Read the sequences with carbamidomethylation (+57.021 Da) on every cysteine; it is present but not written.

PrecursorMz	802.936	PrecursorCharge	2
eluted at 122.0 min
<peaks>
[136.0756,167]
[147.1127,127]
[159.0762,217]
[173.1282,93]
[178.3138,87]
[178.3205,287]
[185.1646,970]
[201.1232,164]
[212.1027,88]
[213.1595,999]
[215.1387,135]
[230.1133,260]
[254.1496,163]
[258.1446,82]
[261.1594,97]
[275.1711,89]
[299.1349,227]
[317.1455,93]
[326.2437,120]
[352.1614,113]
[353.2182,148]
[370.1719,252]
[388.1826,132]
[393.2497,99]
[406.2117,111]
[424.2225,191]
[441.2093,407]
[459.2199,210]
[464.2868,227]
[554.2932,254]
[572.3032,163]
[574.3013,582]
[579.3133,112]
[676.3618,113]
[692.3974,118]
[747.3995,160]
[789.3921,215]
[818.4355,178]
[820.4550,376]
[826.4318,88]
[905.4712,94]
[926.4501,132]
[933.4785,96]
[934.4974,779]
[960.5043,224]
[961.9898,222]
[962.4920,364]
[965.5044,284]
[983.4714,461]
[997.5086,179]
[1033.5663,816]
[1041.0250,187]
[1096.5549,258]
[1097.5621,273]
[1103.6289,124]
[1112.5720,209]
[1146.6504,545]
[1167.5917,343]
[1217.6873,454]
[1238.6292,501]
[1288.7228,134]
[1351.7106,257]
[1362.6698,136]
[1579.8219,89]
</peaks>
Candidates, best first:
1. TGASAALVNGAIDAFVK	low, 50%
2. TGASAALVNGALDAFVK	low, 50%
Neutral mass: 1603.857 Da
Interpreted peaks under the best match:
- y1+ +K, 147.1127
- y3+ +FV, 393.2497
- y4+ +A, 464.2868
- y5+ +D, 579.3133
- y6+ +I, 692.3974
- y8+ +GA, 820.4550
- y9+ +N, 934.4974
- y10+ +V, 1033.5663
- y11+ +L, 1146.6504
- y12+ +A, 1217.6873
- y13+ +A, 1288.7228
- b2+ +TG, 159.0762
- b3+ +A, 230.1133
- b4+ +S, 317.1455
- b5+ +A, 388.1826
- b6+ +A, 459.2199
- b7+ +L, 572.3032
- b3-H2O+, 212.1027
- b4-H2O+, 299.1349
- b5-H2O+, 370.1719
- b6-H2O+, 441.2093
- b7-H2O+, 554.2932

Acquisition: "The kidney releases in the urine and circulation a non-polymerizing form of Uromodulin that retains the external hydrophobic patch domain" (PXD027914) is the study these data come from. Recorded for this sample: organism: Homo sapiens; method: Orbitrap Fusion Lumos, trypsin digest, EThcD. The proteins had been digested by trypsin. These are HCD spectra.